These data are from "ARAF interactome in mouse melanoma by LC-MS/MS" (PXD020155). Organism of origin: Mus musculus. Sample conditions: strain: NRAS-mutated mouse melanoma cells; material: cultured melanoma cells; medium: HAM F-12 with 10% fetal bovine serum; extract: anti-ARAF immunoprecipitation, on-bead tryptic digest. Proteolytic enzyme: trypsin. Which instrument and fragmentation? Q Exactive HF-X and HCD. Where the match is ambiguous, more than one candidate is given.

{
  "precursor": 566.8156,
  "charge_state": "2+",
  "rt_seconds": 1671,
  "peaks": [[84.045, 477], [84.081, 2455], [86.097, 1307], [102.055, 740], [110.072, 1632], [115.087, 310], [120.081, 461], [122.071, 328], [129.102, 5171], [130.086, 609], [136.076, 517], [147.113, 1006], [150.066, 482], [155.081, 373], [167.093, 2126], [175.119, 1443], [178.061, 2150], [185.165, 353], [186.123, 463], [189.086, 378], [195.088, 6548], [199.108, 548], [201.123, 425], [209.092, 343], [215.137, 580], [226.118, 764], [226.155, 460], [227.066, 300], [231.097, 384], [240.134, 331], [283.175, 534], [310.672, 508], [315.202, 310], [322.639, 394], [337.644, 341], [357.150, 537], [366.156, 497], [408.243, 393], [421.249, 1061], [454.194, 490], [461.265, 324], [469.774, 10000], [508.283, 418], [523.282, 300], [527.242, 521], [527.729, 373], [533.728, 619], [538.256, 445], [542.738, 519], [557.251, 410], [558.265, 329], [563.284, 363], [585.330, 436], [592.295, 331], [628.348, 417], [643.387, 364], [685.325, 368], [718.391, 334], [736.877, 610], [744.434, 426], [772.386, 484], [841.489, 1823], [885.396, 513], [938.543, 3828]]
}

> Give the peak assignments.
175.119 -> y1, 643.387 -> y5, 744.434 -> y6, 841.489 -> y7, 421.249 -> y7++, 938.543 -> y8, 469.774 -> y8++, 195.088 -> b2, 461.265 -> y8-NH3++, 167.093 -> a2, 199.108 -> internal PT, 84.045 -> immonium Q-NH3, 86.097 -> immonium L/I, 110.072 -> immonium H

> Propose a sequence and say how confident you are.
GHPPTQILNR (0.99)

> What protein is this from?
OTU domain-containing protein 4 (Otud4, B2RRE7), residues 955 to 964.

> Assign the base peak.
m/z: 469.774 | Ion: y8++ | Description: the last 8 residues (PPTQILNR), charge 2+

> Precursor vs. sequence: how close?
Since the calculated m/z is 566.8147, the error works out to +1.5 ppm.

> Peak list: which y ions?
y1, y5, y6, y7 and y8.